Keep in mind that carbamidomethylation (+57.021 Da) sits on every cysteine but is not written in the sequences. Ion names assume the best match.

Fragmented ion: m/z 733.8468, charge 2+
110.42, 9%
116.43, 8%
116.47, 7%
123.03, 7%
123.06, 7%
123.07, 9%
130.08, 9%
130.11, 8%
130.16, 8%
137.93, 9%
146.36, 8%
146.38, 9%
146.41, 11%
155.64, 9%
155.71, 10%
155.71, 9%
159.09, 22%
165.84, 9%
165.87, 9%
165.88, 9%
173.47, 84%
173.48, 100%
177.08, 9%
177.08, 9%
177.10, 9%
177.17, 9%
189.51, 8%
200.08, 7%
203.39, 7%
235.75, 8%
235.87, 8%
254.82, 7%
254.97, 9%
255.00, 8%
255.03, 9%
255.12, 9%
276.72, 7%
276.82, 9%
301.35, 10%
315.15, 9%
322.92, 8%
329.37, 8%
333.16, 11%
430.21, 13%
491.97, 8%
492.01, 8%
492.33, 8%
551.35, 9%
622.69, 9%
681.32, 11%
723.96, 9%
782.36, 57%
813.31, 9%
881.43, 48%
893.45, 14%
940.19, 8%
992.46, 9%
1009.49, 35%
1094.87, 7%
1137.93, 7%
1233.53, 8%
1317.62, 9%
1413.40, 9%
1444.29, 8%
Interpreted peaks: 159.09: immonium W | 681.32: y5 | 782.36: y6 | 881.43: y7 | 992.46: y8-NH3 | 1009.49: y8
Sequence: VGDWQVTCFAQR
Probability correct: 0.90
Could also be: none
Mods: only the fixed ones
Chemical formula: C64H95N19O19S
Calculated monoisotopic mass: 1465.6772 Da
Matched intensity: 21%
Backbone bonds with an ion: 4 of 11
Measured neutral mass: 1465.679 Da

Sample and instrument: Sample organism: Nitratidesulfovibrio vulgaris str. Hildenborough. The proteins were cleaved with trypsin. Mass spectrometer: Orbitrap Fusion. Fragmentation method: HCD.